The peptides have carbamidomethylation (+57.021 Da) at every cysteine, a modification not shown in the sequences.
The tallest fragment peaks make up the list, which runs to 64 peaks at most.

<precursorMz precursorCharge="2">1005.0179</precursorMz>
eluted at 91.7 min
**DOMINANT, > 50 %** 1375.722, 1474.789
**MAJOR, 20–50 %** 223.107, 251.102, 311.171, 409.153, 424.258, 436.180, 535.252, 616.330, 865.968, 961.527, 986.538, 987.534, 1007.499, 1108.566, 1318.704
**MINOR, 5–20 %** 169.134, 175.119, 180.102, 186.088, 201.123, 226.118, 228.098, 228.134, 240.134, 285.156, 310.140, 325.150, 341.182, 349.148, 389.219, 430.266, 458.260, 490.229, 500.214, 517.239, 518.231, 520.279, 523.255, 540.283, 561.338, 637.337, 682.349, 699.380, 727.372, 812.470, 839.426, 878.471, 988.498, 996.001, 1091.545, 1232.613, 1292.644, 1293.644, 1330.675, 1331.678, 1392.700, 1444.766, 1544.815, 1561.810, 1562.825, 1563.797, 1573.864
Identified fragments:
- y2, 310.140
- y4, 520.279
- y7, 878.471
- y9, 1108.566
- y11, 1318.704
- y12, 1375.722
- y13, 1474.789
- y14, 1573.864
- b2, 251.102
- b4, 436.180
- b5, 535.252
- b12, 1232.613
- y9-17, 1091.545
- b5-18, 517.239
- b5-17, 518.231
- a2, 223.107
- precursor-18^2, 996.001
- int(GQV), 285.156
- int(YGQ), 349.148
Ranked matches:
1. SYGQVVGPITETTRPLYQ	0.99
Mods: none | Molecular formula: C90H141N23O29 | Calculated monoisotopic mass: 2008.0266 Da | Precursor error: -2.6 ppm | Explained intensity: 39% | Bond coverage: 10 of 17 | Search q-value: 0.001 | Source protein: LEM domain-containing protein (NEMVEDRAFT_v1g200670, A7RQP3) | Taxon: Nematostella vectensis | Observed mass: 2008.021 Da | Residues the ladder does not order: S1-Y2, G3-Q4, P8-I9, T10-E11, T13-R14, P15-L16, Y17-Q18

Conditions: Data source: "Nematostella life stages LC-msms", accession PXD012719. Organism of origin: Nematostella vectensis. Cleaved with trypsin. Fragmentation was carried out by HCD, with Q Exactive as the instrument.